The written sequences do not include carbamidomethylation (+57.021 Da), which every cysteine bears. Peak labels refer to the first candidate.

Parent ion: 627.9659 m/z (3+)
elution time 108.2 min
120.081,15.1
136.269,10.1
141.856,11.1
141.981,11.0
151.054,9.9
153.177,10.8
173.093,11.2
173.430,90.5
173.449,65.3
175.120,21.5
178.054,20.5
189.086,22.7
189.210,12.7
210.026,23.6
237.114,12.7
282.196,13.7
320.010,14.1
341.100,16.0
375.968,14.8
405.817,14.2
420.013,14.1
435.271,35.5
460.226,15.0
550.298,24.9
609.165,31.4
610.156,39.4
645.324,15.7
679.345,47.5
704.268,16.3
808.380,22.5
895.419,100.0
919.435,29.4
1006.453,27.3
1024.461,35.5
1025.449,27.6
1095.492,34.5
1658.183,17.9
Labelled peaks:
mz,ion
175.120,y1 +R
435.271,y3 +FL
550.298,y4 +D
679.345,y5 +E
808.380,y6 +E
895.419,y7 +S
1024.461,y8 +E
1095.492,y9 +A
189.086,b2 +TS
645.324,b7
1006.453,y8-H2O
120.081,imm(F)
Best match: TSVSQAAAAAESEEDFLR [0.99]
Modified residues: none; Elemental formula: C78H124N22O32; Calculated monoisotopic mass: 1880.8752 Da; Precursor error: +0.4 ppm; Share of listed intensity explained: 42%; Bonds covered: 10 of 17; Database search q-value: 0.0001; Taxon: Mus musculus; Order taken from the database: T1-S2, V3-A7, F16-L17

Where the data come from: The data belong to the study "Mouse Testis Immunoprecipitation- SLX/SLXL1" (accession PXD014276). Source species: Mus musculus. Experimental condition: material: testis lysate; treatment: SLX/SLXL1 antibody immunoprecipitation. Proteins were cut into peptides with trypsin. For these spectra the fragmentation method was HCD.